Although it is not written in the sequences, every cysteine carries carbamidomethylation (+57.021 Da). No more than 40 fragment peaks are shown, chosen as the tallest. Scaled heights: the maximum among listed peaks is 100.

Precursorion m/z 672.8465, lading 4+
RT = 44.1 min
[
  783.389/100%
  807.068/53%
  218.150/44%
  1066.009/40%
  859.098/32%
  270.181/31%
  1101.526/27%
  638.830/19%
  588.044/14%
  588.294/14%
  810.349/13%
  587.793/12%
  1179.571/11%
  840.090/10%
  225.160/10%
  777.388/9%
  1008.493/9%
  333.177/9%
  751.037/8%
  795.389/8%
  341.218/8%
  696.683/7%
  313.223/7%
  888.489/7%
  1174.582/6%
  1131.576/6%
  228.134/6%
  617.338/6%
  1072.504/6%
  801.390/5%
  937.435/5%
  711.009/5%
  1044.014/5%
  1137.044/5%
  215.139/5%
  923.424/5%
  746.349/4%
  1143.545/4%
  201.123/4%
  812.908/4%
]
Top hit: LGVAPYNESRPVELRPDFSLDDAK 0.90
Elemental formula: C119H186N32O39
Theoretical neutral mass: 2687.3555 Da
Precursor mass error: +0.5 ppm
Cleavages seen: 10 of 23
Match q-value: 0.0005
Protein match: Phycobilisome 32.1 kDa linker polypeptide, phycocyanin-associated, rod 1 (cpcC1, P73203)
Location: 10-33
Protein's organism: Synechocystis sp.
Neutral mass: 2687.357 Da
Order not shown by the fragments: N7-E13, L14-D17, F18-D21, A23-K24
Assignments:
mz,ion
201.123,y2-NH3
218.150,y2
228.134,internal GVA
270.181,b3
313.223,a4
333.177,y3
341.218,b4
638.830,y11 2+
696.683,y18 3+
751.037,y19 3+
783.389,y20 3+
795.389,y7
807.068,y21 3+
840.090,y22 3+
859.098,y23 3+
1174.582,y20 2+

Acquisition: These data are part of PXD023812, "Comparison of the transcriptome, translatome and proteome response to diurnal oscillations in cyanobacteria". Sample origin: Synechocystis sp. PCC 6803 substr. GT-I. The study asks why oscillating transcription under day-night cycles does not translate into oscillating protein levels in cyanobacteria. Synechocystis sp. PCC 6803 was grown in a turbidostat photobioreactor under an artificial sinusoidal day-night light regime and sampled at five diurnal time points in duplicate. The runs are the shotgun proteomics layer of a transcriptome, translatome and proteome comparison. Conditions of this sample: strain: PCC 6803 substrain GT-I; material: cells; medium: BG-11; setting: turbidostat photobioreactor, artificial day-night light regime, 7% CO2. Proteolysis was carried out with trypsin. The measurements used Q Exactive HF as the mass spectrometer and HCD for fragmentation.